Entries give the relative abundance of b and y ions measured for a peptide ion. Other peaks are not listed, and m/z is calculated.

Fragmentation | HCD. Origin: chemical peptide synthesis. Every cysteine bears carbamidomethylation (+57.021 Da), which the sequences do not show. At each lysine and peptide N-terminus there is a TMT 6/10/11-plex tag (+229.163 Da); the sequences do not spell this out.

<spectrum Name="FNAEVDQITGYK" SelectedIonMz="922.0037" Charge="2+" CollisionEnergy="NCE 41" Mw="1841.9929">
<mzs>376.276 377.239 491.282 539.339 562.319 596.361 691.361 697.408 790.430 810.492 905.457 938.551 1033.515 1053.578 1146.599 1152.646 1247.647 1281.689 1304.668 1352.726 1466.769</mzs>
<intensities>63 58 82 22 50 48 100 47 23 14 82 12 32 7 6 3 2 1 2 1 1</intensities>
<label>"y1" "b1" "b2" "y2" "b3" "y3" "b4" "y4" "b5" "y5" "b6" "y6" "b7" "y7" "b8" "y8" "b9" "y9" "b10" "y10" "y11"</label>
</spectrum>

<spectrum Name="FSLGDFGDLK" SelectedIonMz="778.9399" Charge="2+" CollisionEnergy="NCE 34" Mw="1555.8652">
<mzs>376.276 377.239 464.271 489.360 577.355 604.387 634.376 661.408 749.403 808.477 896.472 923.504 980.525 1068.520 1093.609 1180.641</mzs>
<intensities>40 32 25 100 21 7 10 17 64 50 7 6 29 60 11 23</intensities>
<label>"y1" "b1" "b2" "y2" "b3" "y3" "b4" "y4" "b5" "y5" "b6" "y6" "y7" "b8" "y8" "y9"</label>
</spectrum>

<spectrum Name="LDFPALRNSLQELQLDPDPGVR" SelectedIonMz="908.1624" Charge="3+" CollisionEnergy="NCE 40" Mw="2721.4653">
<mzs>175.119 343.254 428.262 458.281 521.816 605.350 622.353 640.341 702.402 742.925 773.440 807.446 863.988 886.524 928.017 1042.073 1148.113 1479.780</mzs>
<intensities>11 5 100 20 1 6 1 8 1 2 4 6 3 3 4 5 1 1</intensities>
<label>"y1" "b1" "y4" "b2" "b7^2" "b3" "b9^2" "y6" "b4" "b11^2" "b5" "b12^2" "b13^2" "b6" "b14^2" "b16^2" "b18^2" "y13"</label>
</spectrum>

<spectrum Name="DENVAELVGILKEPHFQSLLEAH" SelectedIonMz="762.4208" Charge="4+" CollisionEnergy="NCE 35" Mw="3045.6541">
<mzs>156.077 227.114 345.197 356.156 469.241 474.240 541.275 582.325 588.283 589.801 631.026 669.357 683.056 687.351 701.733 720.751 750.756 758.388 793.442 822.453 832.952 860.148 870.519 887.431 889.494 897.842 935.040 940.856 944.484 964.535 974.546 1000.515 1024.081 1052.096 1081.542 1099.583 1156.605 1178.595</mzs>
<intensities>100 24 7 8 6 5 5 2 40 12 2 6 4 37 11 2 4 31 9 8 4 8 15 79 9 6 40 9 10 6 25 21 11 3 3 6 11 6</intensities>
<label>"y1" "y2" "b1" "y3" "y4" "b2" "y9^2" "y5" "b3" "y10^2" "y14^3" "y6" "y16^3" "b4" "b15^3" "y17^3" "b16^3" "b5" "b17^3" "b18^3" "y12^2" "b19^3" "b12^2" "b6" "y13^2" "b20^3" "b13^2" "b21^3" "y8" "b22^3" "y15^2" "b7" "y16^2" "b15^2" "y9" "b8" "b9" "y10"</label>
</spectrum>

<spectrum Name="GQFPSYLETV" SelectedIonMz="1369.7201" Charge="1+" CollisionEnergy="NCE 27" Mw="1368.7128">
<mzs>287.192 415.250 562.319 659.371 746.403 808.409 909.467 955.477 1022.551 1151.593 1252.641</mzs>
<intensities>6 30 100 4 19 16 25 4 21 19 5</intensities>
<label>"b1" "b2" "b3" "b4" "b5" "y7" "b6" "y8" "b7" "b8" "b9"</label>
</spectrum>